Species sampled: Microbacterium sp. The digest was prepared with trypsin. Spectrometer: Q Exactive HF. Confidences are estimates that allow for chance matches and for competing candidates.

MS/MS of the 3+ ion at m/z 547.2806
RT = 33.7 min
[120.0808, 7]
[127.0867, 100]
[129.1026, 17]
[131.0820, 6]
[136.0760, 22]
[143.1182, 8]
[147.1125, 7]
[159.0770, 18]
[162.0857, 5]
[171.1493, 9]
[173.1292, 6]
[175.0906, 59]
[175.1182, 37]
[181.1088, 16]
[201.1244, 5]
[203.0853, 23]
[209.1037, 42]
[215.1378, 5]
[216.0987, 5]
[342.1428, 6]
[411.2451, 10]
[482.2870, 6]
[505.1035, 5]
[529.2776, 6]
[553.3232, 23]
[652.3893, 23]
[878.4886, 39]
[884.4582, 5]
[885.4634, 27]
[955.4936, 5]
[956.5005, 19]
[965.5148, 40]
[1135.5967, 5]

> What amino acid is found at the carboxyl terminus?
That is arginine (R).

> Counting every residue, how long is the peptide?
Peptide length = 17 residues.

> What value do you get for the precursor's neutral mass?
In daltons, 1638.820, from (m/z − 1.00728) × 3.

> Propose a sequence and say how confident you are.
  AMTGGSGISPEVAAHVR	99%

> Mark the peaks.
mz,ion
131.0820,int. TG-CO
159.0770,int. TG
173.1292,int. IS-CO
175.0906,a2
175.1182,y1
181.1088,int. AH-CO
201.1244,int. IS
203.0853,b2
209.1037,int. AH
216.0987,int. TGG
411.2451,y3
482.2870,y4
553.3232,y5
652.3893,y6
878.4886,y8
965.5148,y9

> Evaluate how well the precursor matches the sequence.
The theoretical m/z is 547.2789, which gives an error of +3.2 ppm.

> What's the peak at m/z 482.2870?
m/z 482.2870 is due to y4, that is, the last 4 residues (AHVR), charge 1+.